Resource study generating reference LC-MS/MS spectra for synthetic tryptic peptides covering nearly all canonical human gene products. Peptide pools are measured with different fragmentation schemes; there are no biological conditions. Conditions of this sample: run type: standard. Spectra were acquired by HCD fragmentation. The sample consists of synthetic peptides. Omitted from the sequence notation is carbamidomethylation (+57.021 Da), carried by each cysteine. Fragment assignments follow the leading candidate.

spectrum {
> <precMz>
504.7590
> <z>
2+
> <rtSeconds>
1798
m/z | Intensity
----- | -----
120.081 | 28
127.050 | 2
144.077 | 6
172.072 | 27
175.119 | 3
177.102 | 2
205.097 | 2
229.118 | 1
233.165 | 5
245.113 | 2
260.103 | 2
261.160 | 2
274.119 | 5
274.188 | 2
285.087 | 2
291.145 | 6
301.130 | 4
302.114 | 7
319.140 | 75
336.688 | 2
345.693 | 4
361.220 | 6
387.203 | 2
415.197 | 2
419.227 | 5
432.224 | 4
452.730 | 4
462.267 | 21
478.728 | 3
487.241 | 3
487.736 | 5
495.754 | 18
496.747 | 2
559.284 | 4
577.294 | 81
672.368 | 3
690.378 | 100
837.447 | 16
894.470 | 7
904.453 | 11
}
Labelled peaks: 120.08 (imm. F), 144.08 (a2), 172.07 (b2), 175.12 (y1), 177.10 (internal GF-CO), 205.10 (internal GF), 229.12 (internal ID), 233.17 (internal FI-CO), 261.16 (internal FI), 274.19 (y2), 291.15 (a3), 301.13 (b3-H2O), 302.11 (b3-NH3), 319.14 (b3), 336.69 (y6-H2O^2), 345.69 (y6^2), 361.22 (y3), 415.20 (b4-NH3), 419.23 (y7^2), 432.22 (b4), 462.27 (y4), 495.75 (prec-H2O^2), 559.28 (y5-H2O), 577.29 (y5), 672.37 (y6-H2O), 690.38 (y6), 837.45 (y7), 894.47 (y8)
Peptide candidates:
#1 NGFIDTSVR 0.99
Error: -0.2 ppm | Matched intensity: 91% | Bond coverage: 8 of 8